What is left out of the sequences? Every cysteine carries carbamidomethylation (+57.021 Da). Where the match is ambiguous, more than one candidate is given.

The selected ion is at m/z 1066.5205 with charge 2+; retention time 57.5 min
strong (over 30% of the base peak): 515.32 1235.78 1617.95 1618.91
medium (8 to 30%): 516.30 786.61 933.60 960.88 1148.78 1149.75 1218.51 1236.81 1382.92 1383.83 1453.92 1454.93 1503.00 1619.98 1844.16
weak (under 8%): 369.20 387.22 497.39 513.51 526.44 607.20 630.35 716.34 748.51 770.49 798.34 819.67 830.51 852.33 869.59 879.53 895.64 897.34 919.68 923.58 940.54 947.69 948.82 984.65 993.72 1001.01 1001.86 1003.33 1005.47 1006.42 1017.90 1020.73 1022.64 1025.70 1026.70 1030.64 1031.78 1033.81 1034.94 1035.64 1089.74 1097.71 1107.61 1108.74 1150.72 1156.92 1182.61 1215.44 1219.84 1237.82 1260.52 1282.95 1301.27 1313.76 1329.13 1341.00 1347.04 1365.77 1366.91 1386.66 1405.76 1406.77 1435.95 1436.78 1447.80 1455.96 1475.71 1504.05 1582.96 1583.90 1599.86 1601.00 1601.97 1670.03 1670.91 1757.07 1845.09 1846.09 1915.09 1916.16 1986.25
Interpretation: VLYSSEAFSTNFRDPEAAK 0.99
Molecular formula: C95H142N24O32; Error: +2.0 ppm; Explained intensity: 65%; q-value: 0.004; Taxon: Ovis aries; Residues the ladder does not order: V1-L2, T10-N11, P15-E16
Annotated peaks:
mz,ion
497.39,y5-H2O
515.32,y5
516.30,y5 isotope
630.35,y6
786.61,y7
869.59,a8
879.53,b8-H2O
933.60,y8
960.88,y17^2
984.65,b9
1030.64,y9-NH3
1148.78,y10
1149.75,y10 isotope
1235.78,y11
1236.81,y11 isotope
1365.77,y12-NH3
1366.91,y12-NH3 isotope
1382.92,y12
1383.83,y12 isotope
1435.95,y13-H2O
1436.78,y13-NH3
1453.92,y13
1454.93,y13 isotope
1503.00,b13
1504.05,b13 isotope
1582.96,y14
1583.90,y14 isotope
1599.86,b14-H2O
1601.00,b14-NH3
1601.97,b14-NH3 isotope
1617.95,b14
1618.91,b14 isotope
1670.03,y15
1670.91,y15 isotope
1757.07,y16
1844.16,b16
1845.09,b16 isotope
1915.09,b17
1916.16,b17 isotope
1986.25,b18

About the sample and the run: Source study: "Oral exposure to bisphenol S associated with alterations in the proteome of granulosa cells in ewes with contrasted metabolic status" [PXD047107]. The sample was sourced from Ovis aries. Experimental condition: strain: Ile-de-France; material: granulosa cells from preovulatory follicles; fraction: gel band 1. The proteins had been digested by trypsin. The spectra were recorded on LTQ Orbitrap Velos. Low-resolution MS/MS; allow 0.5 m/z on fragment masses.